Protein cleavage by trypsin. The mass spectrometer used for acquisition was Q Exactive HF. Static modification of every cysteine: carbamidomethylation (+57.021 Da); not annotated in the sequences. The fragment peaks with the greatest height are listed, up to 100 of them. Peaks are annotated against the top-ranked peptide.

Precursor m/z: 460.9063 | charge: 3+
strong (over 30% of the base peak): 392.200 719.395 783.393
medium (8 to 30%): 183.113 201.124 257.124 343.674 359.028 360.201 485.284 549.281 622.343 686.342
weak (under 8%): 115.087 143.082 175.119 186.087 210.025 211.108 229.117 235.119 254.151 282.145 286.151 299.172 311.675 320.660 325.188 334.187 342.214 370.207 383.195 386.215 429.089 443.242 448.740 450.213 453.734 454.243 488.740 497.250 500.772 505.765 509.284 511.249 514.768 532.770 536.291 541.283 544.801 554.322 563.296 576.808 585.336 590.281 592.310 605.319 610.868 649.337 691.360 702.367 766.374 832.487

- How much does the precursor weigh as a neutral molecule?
  A neutral mass of 1379.697 Da follows from (m/z − 1.00728) × 3.

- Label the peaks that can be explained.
  y1	175.119
y3	450.213
y4	549.281
y5	686.342
y5++	343.674
y6	783.393
y6++	392.200
y7++	448.740
y8++	505.765
y9++	541.283
b2	229.117
y2-NH3	286.151
y3-CH4SO	386.215
y4-CH4SO	485.284
y5-CH4SO	622.343
y5-CH4SO++	311.675
y6-CH4SO	719.395
y6-NH3	766.374
y6-CH4SO++	360.201
y8-NH3++	497.250
y9-CH4SO++	509.284
y9-NH3++	532.770
b2-H2O	211.108
b3-H2O	282.145
a2	201.124
internal AA-CO	115.087
internal AA	143.082
internal AN	186.087
internal PH	235.119
internal AAN	257.124
internal ANL	299.172
internal NLP	325.188
internal PHV	334.187
internal AANL	370.207

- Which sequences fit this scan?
  EVAANLPHVM(ox)QR
Assignment confidence: 99%

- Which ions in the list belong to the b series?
  b2.

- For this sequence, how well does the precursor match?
  m/z calculated: 460.9066. Resulting error: -0.6 ppm.

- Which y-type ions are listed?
  y1, y3, y4, y5, y6, y7, y8 and y9.

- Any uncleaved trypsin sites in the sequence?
  Count: 0.